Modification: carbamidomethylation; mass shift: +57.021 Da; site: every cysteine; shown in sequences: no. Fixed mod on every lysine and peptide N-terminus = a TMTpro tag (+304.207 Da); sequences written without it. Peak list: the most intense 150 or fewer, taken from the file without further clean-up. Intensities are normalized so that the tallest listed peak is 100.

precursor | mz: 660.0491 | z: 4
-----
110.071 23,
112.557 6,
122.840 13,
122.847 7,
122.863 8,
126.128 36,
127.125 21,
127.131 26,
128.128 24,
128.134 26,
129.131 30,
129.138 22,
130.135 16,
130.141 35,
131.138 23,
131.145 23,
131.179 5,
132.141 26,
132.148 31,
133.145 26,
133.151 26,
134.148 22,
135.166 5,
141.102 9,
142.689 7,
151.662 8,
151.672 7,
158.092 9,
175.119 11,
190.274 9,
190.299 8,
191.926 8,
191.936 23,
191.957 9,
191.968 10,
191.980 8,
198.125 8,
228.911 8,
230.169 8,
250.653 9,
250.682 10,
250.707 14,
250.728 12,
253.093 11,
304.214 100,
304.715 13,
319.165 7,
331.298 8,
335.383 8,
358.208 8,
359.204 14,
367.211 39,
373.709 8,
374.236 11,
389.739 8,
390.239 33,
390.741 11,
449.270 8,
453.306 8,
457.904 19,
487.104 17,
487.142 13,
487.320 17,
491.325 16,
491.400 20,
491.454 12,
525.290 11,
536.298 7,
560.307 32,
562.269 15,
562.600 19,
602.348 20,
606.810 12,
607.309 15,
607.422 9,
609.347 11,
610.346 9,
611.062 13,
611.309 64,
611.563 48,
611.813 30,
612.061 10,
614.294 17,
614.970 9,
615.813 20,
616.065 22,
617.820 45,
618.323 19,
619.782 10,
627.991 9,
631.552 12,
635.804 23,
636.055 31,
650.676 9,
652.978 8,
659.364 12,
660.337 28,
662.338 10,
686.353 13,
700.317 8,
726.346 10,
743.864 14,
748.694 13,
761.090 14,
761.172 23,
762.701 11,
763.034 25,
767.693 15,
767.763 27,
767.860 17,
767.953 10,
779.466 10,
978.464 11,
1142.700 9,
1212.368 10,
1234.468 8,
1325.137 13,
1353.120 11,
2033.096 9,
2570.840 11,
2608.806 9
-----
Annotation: y1 +R 175.119, y2 +K 607.422, y2 2+ 304.214, y4 +GD 779.466, y4 2+ 390.239, y8 2+ 560.307, y9 2+ +D 617.820, y10 2+ +H 686.353, y10 3+ 457.904, b3 +S[Phospho]LD 700.317, y1-NH3 158.092, b2-H3PO4 487.320, b3-H3PO4 602.348, imm H 110.071, reporter 126.128, reporter 127.125, reporter 127.131, reporter 128.128, reporter 128.134, reporter 129.131, reporter 129.138, reporter 130.135, reporter 130.141, reporter 131.138, reporter 131.145, reporter 132.141, reporter 132.148, reporter 133.145, reporter 133.151, reporter 134.148, y2 2+ M+1 304.715, y4 2+ M+1 390.741, y9 2+ M+1 618.323
Ranked matches:
* S[Phospho]LDGVS[Phospho]ENHDAGPDGDKR (prob. 0.90)
Chemical formula: C90[13C]14H169N27[15N]4O44P2 | Calculated mass: 2636.1766 Da | Share of listed intensity explained: 40% | Cleavages seen: 7 of 17 | Source protein: Erythrocyte membrane protein band 4.1 like 1 (Epb41l1, A0A2R8VHB6) | Residues: 125-142 | Species: Mus musculus

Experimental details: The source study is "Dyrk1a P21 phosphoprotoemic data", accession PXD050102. The sample derives from Mus musculus. Experimental condition: material: whole brain; time: postnatal day 21; extract: phosphopeptide immunoaffinity enrichment. The enzyme used for digestion was trypsin. Run on Orbitrap Fusion, fragmented with HCD.